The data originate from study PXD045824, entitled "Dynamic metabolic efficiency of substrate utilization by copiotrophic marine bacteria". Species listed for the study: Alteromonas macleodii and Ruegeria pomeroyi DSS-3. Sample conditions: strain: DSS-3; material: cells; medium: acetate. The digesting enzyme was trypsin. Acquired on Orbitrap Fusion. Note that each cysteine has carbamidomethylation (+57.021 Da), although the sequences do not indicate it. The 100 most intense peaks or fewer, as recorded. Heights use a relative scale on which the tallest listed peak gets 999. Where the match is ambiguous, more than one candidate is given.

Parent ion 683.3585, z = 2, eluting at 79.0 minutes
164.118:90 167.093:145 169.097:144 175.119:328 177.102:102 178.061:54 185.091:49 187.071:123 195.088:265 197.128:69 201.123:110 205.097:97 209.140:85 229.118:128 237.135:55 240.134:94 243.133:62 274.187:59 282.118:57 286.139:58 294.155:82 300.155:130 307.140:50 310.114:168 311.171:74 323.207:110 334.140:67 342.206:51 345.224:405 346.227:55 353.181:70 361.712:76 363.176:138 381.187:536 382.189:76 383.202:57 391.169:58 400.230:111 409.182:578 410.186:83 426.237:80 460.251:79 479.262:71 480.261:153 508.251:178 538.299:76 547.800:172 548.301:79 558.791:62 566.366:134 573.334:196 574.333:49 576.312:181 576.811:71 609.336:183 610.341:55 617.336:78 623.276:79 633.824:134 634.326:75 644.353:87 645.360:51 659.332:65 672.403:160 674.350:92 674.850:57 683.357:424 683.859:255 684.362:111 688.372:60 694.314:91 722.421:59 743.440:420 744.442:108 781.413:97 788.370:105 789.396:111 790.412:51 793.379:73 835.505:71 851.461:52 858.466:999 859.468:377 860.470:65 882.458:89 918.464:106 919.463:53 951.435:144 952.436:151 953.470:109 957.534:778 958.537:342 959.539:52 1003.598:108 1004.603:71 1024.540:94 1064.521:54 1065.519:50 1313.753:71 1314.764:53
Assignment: VDGHVDAVLDAVR
Chance of being right: 99%
Modifications: none | Elemental formula: C58H96N18O20 | Monoisotopic mass: 1364.7048 Da | Precursor mass error: -1.7 ppm | Intensity explained: 67% | Backbone bonds with an ion: 12 of 12 | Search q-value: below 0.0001 | Protein: thioredoxin-dependent peroxiredoxin (SPO2228, Q5LRA1) | Residues: 139-151 | Neutral mass: 1364.702 Da | Order not shown by the fragments: none
Interpreted peaks: 858.466 (y8) | 957.534 (y9) | 409.182 (b4) | 381.187 (a4) | 683.357 (precursor 2+) | 743.440 (y7) | 345.224 (y3) | 859.468 (y8 isotope) | 958.537 (y9 isotope) | 175.119 (y1) | 195.088 (int GH) | 683.859 (precursor 2+ isotope) | 573.334 (y5) | 576.312 (y11 2+) | 508.251 (b5) | 547.800 (y10 2+) | 310.114 (int DGH) | 672.403 (y6) | 167.093 (int GH-CO) | 633.824 (y12 2+) | 300.155 (int LDA) | 229.118 (int LD) | 187.071 (int DA) | 684.362 (precursor 2+ 2nd isotope) | 201.123 (int LD-CO) | 744.442 (y7 isotope) | 674.350 (precursor-H2O 2+) | 694.314 (b7) | 209.140 (int HV-CO) | 410.186 (b4 isotope) | 294.155 (int GHV) | 460.251 (y4) | 548.301 (y10 2+ isotope) | 623.276 (b6) | 382.189 (a4 isotope) | 634.326 (y12 2+ isotope) | 793.379 (b8) | 576.811 (y11 2+ isotope) | 860.470 (y8 2nd isotope) | 274.187 (y2) | 286.139 (int VDA) | 391.169 (b4-H2O) | 674.850 (precursor-H2O 2+ isotope) | 237.135 (int HV) | 346.227 (y3 isotope) | 959.539 (y9 2nd isotope) | 574.333 (y5 isotope)